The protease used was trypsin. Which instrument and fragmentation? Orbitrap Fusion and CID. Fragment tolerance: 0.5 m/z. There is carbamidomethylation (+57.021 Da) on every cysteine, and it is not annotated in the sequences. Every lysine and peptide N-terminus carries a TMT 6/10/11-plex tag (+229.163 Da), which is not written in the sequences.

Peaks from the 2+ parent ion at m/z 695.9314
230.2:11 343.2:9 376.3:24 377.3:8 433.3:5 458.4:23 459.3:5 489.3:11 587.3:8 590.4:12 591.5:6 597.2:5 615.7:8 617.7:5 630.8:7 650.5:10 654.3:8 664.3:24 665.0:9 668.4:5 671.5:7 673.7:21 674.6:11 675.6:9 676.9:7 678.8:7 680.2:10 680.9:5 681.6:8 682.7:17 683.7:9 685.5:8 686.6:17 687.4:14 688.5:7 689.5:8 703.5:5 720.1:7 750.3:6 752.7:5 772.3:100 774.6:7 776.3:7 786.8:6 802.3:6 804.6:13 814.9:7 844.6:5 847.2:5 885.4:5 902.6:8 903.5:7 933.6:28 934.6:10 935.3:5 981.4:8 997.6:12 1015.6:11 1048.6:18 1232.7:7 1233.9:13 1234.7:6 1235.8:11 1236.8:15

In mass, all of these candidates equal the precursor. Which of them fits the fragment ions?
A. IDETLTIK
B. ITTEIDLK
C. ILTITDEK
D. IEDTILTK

Pick A, IDETLTIK. Match counts for b and y ions: 13 for A, 7 for B, 5 for C and 9 for D.

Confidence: 99%
Identified fragments: 343.2 b1 | 376.3 y1 | 377.3 y1 isotope | 458.4 b2 | 459.3 b2 isotope | 489.3 y2 | 587.3 b3 | 590.4 y3 | 685.5 y4-H2O | 703.5 y4 | 804.6 y5 | 902.6 b6 | 933.6 y6 | 934.6 y6 isotope | 997.6 b7-H2O | 1015.6 b7 | 1048.6 y7